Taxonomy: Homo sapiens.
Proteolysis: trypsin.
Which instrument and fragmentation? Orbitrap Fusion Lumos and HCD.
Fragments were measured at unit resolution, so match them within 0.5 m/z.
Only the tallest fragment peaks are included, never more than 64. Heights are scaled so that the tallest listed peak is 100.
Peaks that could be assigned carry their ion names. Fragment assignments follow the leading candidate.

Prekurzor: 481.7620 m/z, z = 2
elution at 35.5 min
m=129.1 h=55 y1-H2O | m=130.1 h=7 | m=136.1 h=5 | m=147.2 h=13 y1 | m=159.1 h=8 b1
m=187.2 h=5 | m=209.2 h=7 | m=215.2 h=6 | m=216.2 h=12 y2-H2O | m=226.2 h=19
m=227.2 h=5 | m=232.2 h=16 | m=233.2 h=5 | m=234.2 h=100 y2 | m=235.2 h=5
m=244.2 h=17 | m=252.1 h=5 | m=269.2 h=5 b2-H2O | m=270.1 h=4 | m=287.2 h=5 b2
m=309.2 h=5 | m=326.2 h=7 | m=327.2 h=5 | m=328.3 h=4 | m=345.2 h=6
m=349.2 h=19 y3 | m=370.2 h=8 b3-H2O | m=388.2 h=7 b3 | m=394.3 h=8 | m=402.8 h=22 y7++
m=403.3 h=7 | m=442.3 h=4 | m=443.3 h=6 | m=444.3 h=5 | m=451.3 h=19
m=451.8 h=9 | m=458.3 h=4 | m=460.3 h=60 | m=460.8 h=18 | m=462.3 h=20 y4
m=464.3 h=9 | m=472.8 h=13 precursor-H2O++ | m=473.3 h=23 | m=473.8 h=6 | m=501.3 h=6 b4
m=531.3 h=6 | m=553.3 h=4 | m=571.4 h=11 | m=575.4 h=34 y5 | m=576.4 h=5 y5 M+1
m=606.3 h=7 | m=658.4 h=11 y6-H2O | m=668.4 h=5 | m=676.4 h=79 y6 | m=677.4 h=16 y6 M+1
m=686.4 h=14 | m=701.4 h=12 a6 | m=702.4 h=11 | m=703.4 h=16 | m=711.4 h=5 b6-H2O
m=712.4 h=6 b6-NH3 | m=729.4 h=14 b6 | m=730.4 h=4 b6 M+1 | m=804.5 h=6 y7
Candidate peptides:
1. [+43.0058]-DKTLIDSK (85%)
Mods: carbamylation on the N-terminus; Chemical formula: C40H71N11O16; Calculated mass: 961.5080 Da; Explained intensity: 56%; Taxon: Homo sapiens; Order not fixed by the main ion series: none